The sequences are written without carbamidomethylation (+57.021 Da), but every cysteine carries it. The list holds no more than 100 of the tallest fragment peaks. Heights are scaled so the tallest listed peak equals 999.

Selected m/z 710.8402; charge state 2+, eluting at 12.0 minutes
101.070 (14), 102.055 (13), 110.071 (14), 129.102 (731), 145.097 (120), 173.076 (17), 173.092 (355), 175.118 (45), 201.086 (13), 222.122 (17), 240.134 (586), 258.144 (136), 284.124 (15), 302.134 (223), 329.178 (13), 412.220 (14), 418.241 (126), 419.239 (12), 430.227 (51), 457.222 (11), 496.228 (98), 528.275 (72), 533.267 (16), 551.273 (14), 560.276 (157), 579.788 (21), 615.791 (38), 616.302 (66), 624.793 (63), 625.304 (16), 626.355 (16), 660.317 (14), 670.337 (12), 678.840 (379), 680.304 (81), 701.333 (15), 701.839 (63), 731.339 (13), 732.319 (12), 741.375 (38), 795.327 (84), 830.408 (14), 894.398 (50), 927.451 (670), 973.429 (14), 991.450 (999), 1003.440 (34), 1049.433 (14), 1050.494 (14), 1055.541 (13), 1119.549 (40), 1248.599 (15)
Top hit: TAEKPVDM[Oxidation]DATAR (almost certain, 99%)
PTMs: oxidation on M8 | Precursor neutral mass: 1419.666 Da | Residues whose order the peaks leave open: A10-A12
Peaks accounted for: {"imm. E": 102.055, "a2": 145.097, "b2": 173.092, "y1": 175.118, "int. AE": 201.086, "int. EK-H2O": 240.134, "int. EK": 258.144, "b3-H2O": 284.124, "b3": 302.134, "b4-H2O": 412.220, "y4": 418.241, "b4": 430.227, "y9++": 496.228, "y10-CH4SO++": 528.275, "y5": 533.267, "y10-H2O++": 551.273, "y10++": 560.276, "y11-H2O++": 615.791, "y6-CH4SO": 616.302, "y11++": 624.793, "b6": 626.355, "y12++": 660.317, "p-CH4SO++": 678.840, "y6": 680.304, "p-H2O++": 701.839, "b7": 741.375, "y7": 795.327, "y8": 894.398, "y9-CH4SO": 927.451, "y9-H2O": 973.429, "y9": 991.450, "b9": 1003.440, "y10-CH4SO": 1055.541, "y10": 1119.549, "y11": 1248.599}

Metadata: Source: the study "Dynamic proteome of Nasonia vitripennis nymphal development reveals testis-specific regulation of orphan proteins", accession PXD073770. The specimen is from Nasonia vitripennis. The proteins had been digested by trypsin. Source instrument: Q Exactive HF.